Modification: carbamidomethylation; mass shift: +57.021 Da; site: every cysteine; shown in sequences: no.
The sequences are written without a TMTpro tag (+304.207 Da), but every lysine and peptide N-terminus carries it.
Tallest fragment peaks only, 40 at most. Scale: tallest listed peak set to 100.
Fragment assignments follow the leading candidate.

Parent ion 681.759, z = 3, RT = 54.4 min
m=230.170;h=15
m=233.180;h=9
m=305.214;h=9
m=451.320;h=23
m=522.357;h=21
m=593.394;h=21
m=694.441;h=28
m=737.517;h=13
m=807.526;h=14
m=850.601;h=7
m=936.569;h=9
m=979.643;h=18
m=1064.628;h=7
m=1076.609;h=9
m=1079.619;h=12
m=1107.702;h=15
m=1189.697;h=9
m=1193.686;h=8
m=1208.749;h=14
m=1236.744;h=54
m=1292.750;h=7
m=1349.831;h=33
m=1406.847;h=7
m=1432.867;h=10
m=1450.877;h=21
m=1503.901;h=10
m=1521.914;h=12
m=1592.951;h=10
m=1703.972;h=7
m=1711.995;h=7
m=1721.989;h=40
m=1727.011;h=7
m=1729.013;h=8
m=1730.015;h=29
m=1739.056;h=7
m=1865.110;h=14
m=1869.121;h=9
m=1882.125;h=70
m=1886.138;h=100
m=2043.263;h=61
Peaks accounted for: 451.320 = y1 +K; 522.357 = y2 +A; 593.394 = y3 +A; 694.441 = y4 +T; 807.526 = y5 +L; 936.569 = y6 +E; 1064.628 = y7 +Q; 737.517 = b1 +K; 850.601 = b2 +I; 979.643 = b3 +E; 1107.702 = b4 +Q; 1236.744 = b5 +E; 1349.831 = b6 +L; 1450.877 = b7 +T; 1521.914 = b8 +A; 1592.951 = b9 +A; 1432.867 = b7-H2O; 1503.901 = b8-H2O; 1208.749 = a5; 2043.263 = precursor; 305.214 = intact tag
Plausible peptides:
1) KIEQELTAAK [0.99]
PTMs: only the fixed ones | Calculated monoisotopic mass: 2042.2557 Da | Bonds covered: 9 of 9 | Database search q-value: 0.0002 | Observed mass: 2042.255 Da | Residues the ladder does not order: none

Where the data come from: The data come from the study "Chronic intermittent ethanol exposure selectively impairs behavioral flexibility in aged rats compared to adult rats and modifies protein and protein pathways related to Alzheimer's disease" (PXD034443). Material from Rattus norvegicus was analysed. Young adult (8 weeks) and aged (70 weeks) rats received ethanol or water by gavage every other day ten times, then were tested for spatial memory and behavioral flexibility. Hippocampal proteomes and phosphoproteomes were compared between ethanol- and water-treated rats within each age group using TMTpro multiplexing, with one plex per age group fractionated into many runs. Recorded for this sample: material: hippocampus; time: aged (70 weeks old at start); tmt mix: ethanol gavage and water gavage rats; fraction: 8. The digesting enzyme was trypsin. The mass spectrometer used for acquisition was Q Exactive HF.